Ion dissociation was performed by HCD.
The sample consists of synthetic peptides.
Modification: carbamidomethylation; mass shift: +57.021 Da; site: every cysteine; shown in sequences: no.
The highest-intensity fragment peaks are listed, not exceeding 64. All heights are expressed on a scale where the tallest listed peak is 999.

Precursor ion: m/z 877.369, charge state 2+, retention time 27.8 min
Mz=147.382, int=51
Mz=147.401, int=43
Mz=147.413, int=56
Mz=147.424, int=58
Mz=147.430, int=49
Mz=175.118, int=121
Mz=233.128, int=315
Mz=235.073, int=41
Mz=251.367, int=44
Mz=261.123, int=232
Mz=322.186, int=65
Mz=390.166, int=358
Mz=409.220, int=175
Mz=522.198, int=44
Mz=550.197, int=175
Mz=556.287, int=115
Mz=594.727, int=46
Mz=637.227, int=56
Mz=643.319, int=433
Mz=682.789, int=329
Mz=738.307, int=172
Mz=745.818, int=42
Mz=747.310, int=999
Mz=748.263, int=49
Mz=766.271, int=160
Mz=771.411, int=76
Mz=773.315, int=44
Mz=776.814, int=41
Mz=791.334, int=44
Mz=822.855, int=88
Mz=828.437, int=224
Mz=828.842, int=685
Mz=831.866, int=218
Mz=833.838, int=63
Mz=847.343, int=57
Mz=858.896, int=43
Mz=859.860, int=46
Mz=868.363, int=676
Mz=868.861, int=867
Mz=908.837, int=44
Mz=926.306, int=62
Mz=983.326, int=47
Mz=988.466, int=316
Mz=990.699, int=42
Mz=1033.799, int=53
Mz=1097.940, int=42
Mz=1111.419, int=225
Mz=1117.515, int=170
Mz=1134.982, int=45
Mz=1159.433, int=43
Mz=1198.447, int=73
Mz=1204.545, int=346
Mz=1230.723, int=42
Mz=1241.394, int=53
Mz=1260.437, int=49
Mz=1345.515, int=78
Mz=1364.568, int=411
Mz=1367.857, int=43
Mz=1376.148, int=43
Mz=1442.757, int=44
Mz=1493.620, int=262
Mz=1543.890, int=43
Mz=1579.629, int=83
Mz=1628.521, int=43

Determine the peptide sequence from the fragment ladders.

The precursor has m/z 877.369 and charge 2+, which gives a neutral mass of 1752.723 Da.

Reading the y ions from the C-terminus, with water plus a proton (19.018) as the start:
y1 175.118: +156.100 = R
y2 322.186: +147.068 = F
y3 409.220: +87.034 = S
y4 556.287: +147.067 = F
y5 643.319: +87.032 = S
y6 771.411: +128.092 = K
y7 828.437: +57.026 = G
y8 988.466: +160.029 = C(+57.02)
y9 1117.515: +129.049 = E
y10 1204.545: +87.030 = S
y11 1364.568: +160.023 = C(+57.02)
y12 1493.620: +129.052 = E
Gap from the last y ion to MH+: 260.11 = a gap that could be L/I + M(+15.99), or P + Y

Beginning at a proton (1.007), read the b ions from the N-terminus:
b2 261.123: +260.116 = a gap that could be L/I + M(+15.99), or P + Y
b3 390.166: +129.043 = E
b4 550.197: +160.031 = C(+57.02)
b5 637.227: +87.030 = S
b6 766.271: +129.044 = E
b7 926.306: +160.035 = C(+57.02)
b8 983.326: +57.020 = G
b9 1111.419: +128.093 = K
b10 1198.447: +87.028 = S
b11 1345.515: +147.068 = F
b13 1579.629: +234.114 = a gap that could be A + Y, or F + S, or H + P
Final b -> MH+ less water: 156.09 = R

Result: [260.116]ECSECGKSFSFR, incomplete where a mass is shown.

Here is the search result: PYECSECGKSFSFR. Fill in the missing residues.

PY weighs 260.116, for the gap of 260.116.
The whole peptide comes to 1752.724 Da, against 1752.723 measured.

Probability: 99%
Fragment matches: 747.310 is y12(2+), 868.861 is parent-17(2+), 828.842 is y13(2+), 868.363 is parent-18(2+), 643.319 is y5, 1364.568 is y11, 390.166 is b3, 1204.545 is y10, 682.789 is y11(2+), 988.466 is y8, 233.128 is a2, 1493.620 is y12, 261.123 is b2, 1111.419 is b9, 828.437 is y7, 409.220 is y3, 550.197 is b4, 738.307 is y12-18(2+), 1117.515 is y9, 766.271 is b6, 175.118 is y1, 556.287 is y4, 1579.629 is b13, 1345.515 is b11, 771.411 is y6, 1198.447 is b10, 322.186 is y2, 926.306 is b7, 637.227 is b5, 748.263 is b6-18, 983.326 is b8, 522.198 is a4